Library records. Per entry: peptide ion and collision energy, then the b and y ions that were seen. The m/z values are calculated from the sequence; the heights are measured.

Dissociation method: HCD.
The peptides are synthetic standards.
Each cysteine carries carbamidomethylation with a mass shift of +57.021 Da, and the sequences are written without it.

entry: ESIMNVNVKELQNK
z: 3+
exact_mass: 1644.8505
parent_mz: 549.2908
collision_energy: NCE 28
ions:
- [147.113, 39, "y1"]
- [217.082, 52, "b2"]
- [261.156, 49, "y2"]
- [330.166, 12, "b3"]
- [380.222, 23, "y6(2+)"]
- [389.214, 14, "y3"]
- [429.756, 22, "y7(2+)"]
- [486.777, 120, "y8(2+)"]
- [502.298, 26, "y4"]
- [536.311, 271, "y9(2+)"]
- [593.333, 769, "y10(2+)"]
- [631.341, 54, "y5"]
- [658.853, 999, "y11(2+)"]
- [715.395, 185, "y12(2+)"]
- [750.380, 12, "b13(2+)"]
- [758.911, 66, "y13(2+)"]
- [759.436, 103, "y6"]
- [858.504, 30, "y7"]
- [972.547, 71, "y8"]
- [1071.616, 14, "y9"]

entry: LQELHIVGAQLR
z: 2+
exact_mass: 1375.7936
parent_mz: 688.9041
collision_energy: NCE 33
ions:
- [175.119, 169, "y1"]
- [242.150, 499, "b2"]
- [288.203, 44, "y2"]
- [371.193, 583, "b3"]
- [416.262, 33, "y3"]
- [447.269, 362, "y8(2+)"]
- [484.277, 95, "b4"]
- [487.299, 55, "y4"]
- [503.811, 109, "y9(2+)"]
- [544.320, 531, "y5"]
- [568.333, 142, "y10(2+)"]
- [621.336, 358, "b5"]
- [632.362, 111, "y11(2+)"]
- [643.389, 999, "y6"]
- [734.420, 211, "b6"]
- [756.473, 794, "y7"]
- [833.488, 104, "b7"]
- [890.509, 15, "b8"]
- [893.532, 791, "y8"]
- [961.547, 36, "b9"]
- [1006.616, 202, "y9"]
- [1089.605, 31, "b10"]
- [1135.658, 322, "y10"]
- [1202.689, 14, "b11"]

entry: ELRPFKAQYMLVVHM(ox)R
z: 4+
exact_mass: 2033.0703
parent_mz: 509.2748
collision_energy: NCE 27
ions:
- [175.119, 169, "y1"]
- [230.110, 367, "y3(2+)"]
- [243.134, 66, "b2"]
- [279.644, 277, "y4(2+)"]
- [322.154, 223, "y2"]
- [329.179, 113, "y5(2+)"]
- [385.721, 49, "y6(2+)"]
- [398.204, 53, "y9(3+)"]
- [399.235, 203, "b3"]
- [421.748, 181, "b7(2+)"]
- [421.883, 99, "y10(3+)"]
- [422.222, 82, "b10(3+)"]
- [451.241, 156, "y7(2+)"]
- [459.213, 999, "y3"]
- [464.581, 66, "y11(3+)"]
- [485.777, 108, "b8(2+)"]
- [532.773, 463, "y8(2+)"]
- [545.955, 112, "y13(3+)"]
- [558.282, 652, "y4"]
- [567.309, 176, "b9(2+)"]
- [571.648, 139, "b14(3+)"]
- [596.802, 134, "y9(2+)"]
- [597.988, 77, "y14(3+)"]
- [620.660, 35, "b15(3+)"]
- [632.320, 332, "y10(2+)"]
- [632.829, 502, "b10(2+)"]
- [635.683, 110, "y15(3+)"]
- [643.356, 214, "b5"]
- [689.371, 860, "b11(2+)"]
- [696.368, 51, "y11(2+)"]
- [738.905, 613, "b12(2+)"]
- [770.434, 146, "y6"]
- [771.451, 307, "b6"]
- [788.439, 166, "b13(2+)"]

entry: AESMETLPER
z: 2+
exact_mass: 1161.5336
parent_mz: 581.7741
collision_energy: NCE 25
ions:
- [175.119, 66, "y1"]
- [201.087, 783, "b2"]
- [288.119, 362, "b3"]
- [304.162, 21, "y2"]
- [372.698, 18, "y6(2+)"]
- [401.214, 999, "y3"]
- [419.159, 57, "b4"]
- [438.218, 49, "y7(2+)"]
- [481.734, 106, "y8(2+)"]
- [514.298, 323, "y4"]
- [546.255, 26, "y9(2+)"]
- [548.202, 90, "b5"]
- [615.346, 735, "y5"]
- [649.250, 59, "b6"]
- [744.389, 728, "y6"]
- [762.334, 55, "b7"]
- [875.429, 272, "y7"]
- [962.461, 889, "y8"]
- [1091.504, 11, "y9"]

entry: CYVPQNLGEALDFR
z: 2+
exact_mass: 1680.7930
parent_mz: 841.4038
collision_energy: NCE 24
ions:
- [175.119, 18, "y1"]
- [322.187, 119, "y2"]
- [324.101, 515, "b2"]
- [423.170, 490, "b3"]
- [437.214, 32, "y3"]
- [520.222, 5, "b4"]
- [550.298, 12, "y4"]
- [581.796, 7, "y10(2+)"]
- [621.336, 37, "y5"]
- [630.323, 602, "y11(2+)"]
- [648.281, 6, "b5"]
- [679.857, 119, "y12(2+)"]
- [750.378, 14, "y6"]
- [761.388, 3, "y13(2+)"]
- [762.324, 9, "b6"]
- [807.400, 135, "y7"]
- [875.408, 39, "b7"]
- [920.484, 39, "y8"]
- [932.429, 3, "b8"]
- [1034.526, 63, "y9"]
- [1061.472, 5, "b9"]
- [1132.509, 4, "b10"]
- [1162.585, 21, "y10"]
- [1245.593, 5, "b11"]
- [1259.638, 999, "y11"]
- [1358.706, 60, "y12"]
- [1360.620, 5, "b12"]

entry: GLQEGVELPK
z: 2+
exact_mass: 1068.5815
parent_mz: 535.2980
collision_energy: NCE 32
ions:
- [147.113, 96, "y1"]
- [171.113, 349, "b2"]
- [244.166, 999, "y2"]
- [299.171, 207, "b3"]
- [321.695, 14, "y6(2+)"]
- [357.250, 266, "y3"]
- [428.214, 52, "b4"]
- [450.245, 100, "y8(2+)"]
- [485.235, 13, "b5"]
- [486.292, 295, "y4"]
- [506.787, 17, "y9(2+)"]
- [584.304, 14, "b6"]
- [585.361, 84, "y5"]
- [642.382, 678, "y6"]
- [713.346, 13, "b7"]
- [771.425, 650, "y7"]
- [826.430, 10, "b8"]
- [899.483, 320, "y8"]

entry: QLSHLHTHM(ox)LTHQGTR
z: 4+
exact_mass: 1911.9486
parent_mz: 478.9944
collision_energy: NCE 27
ions:
- [175.119, 39, "y1"]
- [231.127, 68, "y4(2+)"]
- [242.150, 39, "b2"]
- [299.656, 185, "y5(2+)"]
- [333.188, 332, "y3"]
- [358.696, 37, "b6(2+)"]
- [366.182, 66, "y9(3+)"]
- [399.865, 211, "y10(3+)"]
- [406.722, 34, "y7(2+)"]
- [445.551, 322, "y11(3+)"]
- [461.247, 485, "y4"]
- [480.240, 202, "y8(2+)"]
- [483.246, 183, "y12(3+)"]
- [484.910, 44, "b12(3+)"]
- [528.932, 212, "y13(3+)"]
- [548.769, 203, "y9(2+)"]
- [557.943, 982, "y14(3+)"]
- [595.637, 244, "y15(3+)"]
- [598.306, 166, "y5"]
- [599.293, 327, "y10(2+)"]
- [667.823, 999, "y11(2+)"]
- [699.353, 134, "y6"]
- [724.365, 123, "y12(2+)"]

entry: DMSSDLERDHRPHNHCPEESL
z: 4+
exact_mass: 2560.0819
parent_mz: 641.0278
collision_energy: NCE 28
ions:
- [110.071, 56, "immonium H"]
- [132.102, 220, "y1"]
- [219.134, 281, "y2"]
- [247.075, 195, "b2"]
- [334.107, 28, "b3"]
- [574.272, 113, "y5"]
- [663.280, 49, "b16(3+)"]
- [675.982, 29, "y16(3+)"]
- [688.312, 19, "y11(2+)"]
- [714.324, 44, "y17(3+)"]
- [734.303, 55, "y6"]
- [738.645, 82, "b18(3+)"]
- [743.335, 131, "y18(3+)"]
- [756.842, 241, "y12(2+)"]
- [772.345, 999, "y19(3+)"]
- [781.659, 207, "b19(3+)"]
- [810.670, 141, "b20(3+)"]
- [816.026, 19, "y20(3+)"]
- [892.406, 36, "y14(2+)"]
- [914.401, 60, "b15(2+)"]
- [934.393, 24, "b8"]
- [994.416, 39, "b16(2+)"]
- [1049.420, 148, "b9"]
- [1219.516, 20, "y10"]

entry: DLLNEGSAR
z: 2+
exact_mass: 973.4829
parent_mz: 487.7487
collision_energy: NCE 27
ions:
- [175.119, 26, "y1"]
- [229.118, 599, "b2"]
- [246.156, 18, "y2"]
- [317.151, 25, "y6(2+)"]
- [333.188, 35, "y3"]
- [342.202, 121, "b3"]
- [373.693, 159, "y7(2+)"]
- [390.210, 350, "y4"]
- [430.235, 16, "y8(2+)"]
- [456.245, 37, "b4"]
- [519.252, 293, "y5"]
- [585.288, 39, "b5"]
- [633.295, 999, "y6"]
- [729.341, 79, "b7"]
- [746.379, 611, "y7"]

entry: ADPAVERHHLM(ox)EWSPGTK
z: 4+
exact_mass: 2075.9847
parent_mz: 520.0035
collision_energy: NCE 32
ions:
- [147.113, 189, "y1"]
- [187.071, 179, "b2"]
- [201.621, 45, "y4(2+)"]
- [248.160, 41, "y2"]
- [284.124, 30, "b3"]
- [305.182, 39, "y3"]
- [402.235, 193, "y4"]
- [468.223, 43, "b12(3+)"]
- [489.267, 94, "y5"]
- [498.914, 25, "y12(3+)"]
- [574.951, 41, "y14(3+)"]
- [598.630, 106, "y15(3+)"]
- [630.981, 999, "y16(3+)"]
- [637.309, 42, "b11(2+)"]
- [669.323, 114, "y17(3+)"]
- [669.817, 27, "y11(2+)"]
- [675.346, 91, "y6"]
- [701.830, 45, "b12(2+)"]
- [747.867, 34, "y12(2+)"]
- [804.389, 58, "y7"]
- [812.388, 33, "y13(2+)"]
- [861.923, 78, "y14(2+)"]
- [897.441, 47, "y15(2+)"]
- [951.424, 37, "y8"]

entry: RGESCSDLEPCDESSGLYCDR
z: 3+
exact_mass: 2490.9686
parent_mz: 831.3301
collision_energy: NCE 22
ions:
- [175.119, 12, "y1"]
- [290.146, 15, "y2"]
- [343.172, 7, "b3"]
- [363.666, 5, "y5(2+)"]
- [396.651, 26, "b7(2+)"]
- [450.177, 68, "y3"]
- [453.193, 61, "b8(2+)"]
- [479.208, 9, "y8(2+)"]
- [517.714, 100, "b9(2+)"]
- [566.240, 10, "b10(2+)"]
- [601.243, 5, "y10(2+)"]
- [613.240, 109, "y4"]
- [677.267, 17, "b6"]
- [681.258, 5, "y11(2+)"]
- [703.769, 13, "b12(2+)"]
- [726.324, 35, "y5"]
- [729.785, 999, "y12(2+)"]
- [768.290, 48, "b13(2+)"]
- [783.345, 102, "y6"]
- [792.294, 108, "b7"]
- [794.306, 34, "y13(2+)"]
- [811.807, 43, "b14(2+)"]
- [855.323, 15, "b15(2+)"]
- [870.377, 88, "y7"]
- [883.833, 24, "b16(2+)"]
- [905.378, 114, "b8"]
- [940.375, 54, "b17(2+)"]
- [957.409, 86, "y8"]
- [1021.907, 20, "b18(2+)"]
- [1034.421, 602, "b9"]
- [1086.452, 22, "y9"]
- [1101.922, 8, "b19(2+)"]
- [1201.479, 35, "y10"]
- [1291.504, 14, "b11"]
- [1361.510, 12, "y11"]
- [1406.531, 6, "b12"]
- [1458.562, 139, "y12"]
- [1587.605, 7, "y13"]

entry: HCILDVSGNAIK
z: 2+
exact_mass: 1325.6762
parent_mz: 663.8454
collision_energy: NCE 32
ions:
- [147.113, 261, "y1"]
- [260.197, 175, "y2"]
- [298.097, 999, "b2"]
- [331.234, 82, "y3"]
- [369.684, 32, "b6(2+)"]
- [411.181, 272, "b3"]
- [413.200, 60, "b7(2+)"]
- [445.277, 50, "y4"]
- [498.732, 67, "b9(2+)"]
- [502.298, 96, "y5"]
- [524.265, 147, "b4"]
- [534.251, 257, "b10(2+)"]
- [589.330, 239, "y6"]
- [595.316, 33, "y11(2+)"]
- [639.292, 271, "b5"]
- [688.399, 261, "y7"]
- [738.360, 257, "b6"]
- [803.426, 293, "y8"]
- [825.392, 83, "b7"]
- [882.414, 134, "b8"]
- [916.510, 507, "y9"]
- [996.457, 169, "b9"]
- [1029.594, 610, "y10"]
- [1067.494, 383, "b10"]
- [1180.578, 72, "b11"]
- [1189.625, 466, "y11"]

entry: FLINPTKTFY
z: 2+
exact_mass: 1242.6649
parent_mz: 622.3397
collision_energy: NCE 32
ions:
- [182.081, 218, "y1"]
- [261.160, 999, "b2"]
- [329.150, 72, "y2"]
- [374.244, 108, "b3"]
- [378.700, 134, "y6(2+)"]
- [430.197, 9, "y3"]
- [435.721, 31, "y7(2+)"]
- [488.287, 47, "b4"]
- [558.292, 162, "y4"]
- [659.340, 73, "y5"]
- [686.387, 12, "b6"]
- [756.393, 833, "y6"]
- [814.482, 11, "b7"]
- [870.436, 325, "y7"]
- [915.530, 113, "b8"]
- [983.520, 156, "y8"]
- [1062.598, 43, "b9"]
- [1096.604, 27, "y9"]

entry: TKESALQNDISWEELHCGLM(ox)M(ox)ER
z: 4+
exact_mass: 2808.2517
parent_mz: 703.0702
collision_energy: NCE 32
ions:
- [175.119, 61, "y1"]
- [230.150, 163, "b2"]
- [304.162, 22, "y2"]
- [315.676, 39, "b6(2+)"]
- [359.193, 60, "b3"]
- [379.706, 41, "b7(2+)"]
- [436.727, 30, "b8(2+)"]
- [446.225, 54, "b4"]
- [451.197, 39, "y3"]
- [464.688, 29, "y7(2+)"]
- [494.241, 181, "b9(2+)"]
- [517.262, 243, "b5"]
- [533.217, 153, "y8(2+)"]
- [589.759, 85, "y9(2+)"]
- [598.232, 66, "y4"]
- [630.346, 286, "b6"]
- [654.281, 160, "y10(2+)"]
- [711.316, 21, "y5"]
- [718.802, 300, "y11(2+)"]
- [758.404, 167, "b7"]
- [768.338, 130, "y6"]
- [811.842, 295, "y12(2+)"]
- [855.358, 999, "y13(2+)"]
- [872.447, 41, "b8"]
- [903.409, 22, "y22(3+)"]
- [911.900, 195, "y14(2+)"]
- [928.369, 193, "y7"]
- [969.413, 103, "y15(2+)"]
- [987.474, 447, "b9"]
- [1026.435, 109, "y16(2+)"]
- [1065.427, 148, "y8"]
- [1100.558, 36, "b10"]
- [1178.511, 39, "y9"]
- [1187.590, 24, "b11"]
- [1307.554, 17, "y10"]
- [1436.597, 18, "y11"]